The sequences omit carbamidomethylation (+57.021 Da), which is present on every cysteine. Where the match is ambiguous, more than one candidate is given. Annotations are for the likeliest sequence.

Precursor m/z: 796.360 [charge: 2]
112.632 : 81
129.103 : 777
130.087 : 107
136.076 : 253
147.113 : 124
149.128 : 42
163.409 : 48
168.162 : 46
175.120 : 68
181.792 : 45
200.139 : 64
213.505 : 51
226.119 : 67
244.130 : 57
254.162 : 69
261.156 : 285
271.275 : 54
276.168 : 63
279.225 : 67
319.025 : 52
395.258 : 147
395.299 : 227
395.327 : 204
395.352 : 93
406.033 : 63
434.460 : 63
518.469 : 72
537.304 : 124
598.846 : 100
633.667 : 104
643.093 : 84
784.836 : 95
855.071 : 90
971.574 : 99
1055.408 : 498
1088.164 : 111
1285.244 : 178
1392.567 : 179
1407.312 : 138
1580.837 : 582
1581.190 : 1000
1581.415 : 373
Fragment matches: 129.10 = y1-H2O, 130.09 = y1-NH3, 136.08 = Y immonium, 147.11 = y1, 200.14 = b2, 244.13 = y2-NH3, 261.16 = y2, 537.30 = y4, 1055.41 = b9, 1392.57 = y11
Interpretation: KATYDCSNDYLNK (prob. 0.90)
Modified residues: only the fixed ones
Monoisotopic mass: 1590.6984 Da
Share of listed intensity explained: 35%
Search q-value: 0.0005
Neutral mass: 1590.705 Da
Residues whose order the peaks leave open: K1-A2, T3-D9, Y10-L11

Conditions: Species sampled: Schistosoma mansoni. Experimental condition: material: esophageal fragment; time: adult, 45 days after mouse infection. Digestion was done with trypsin.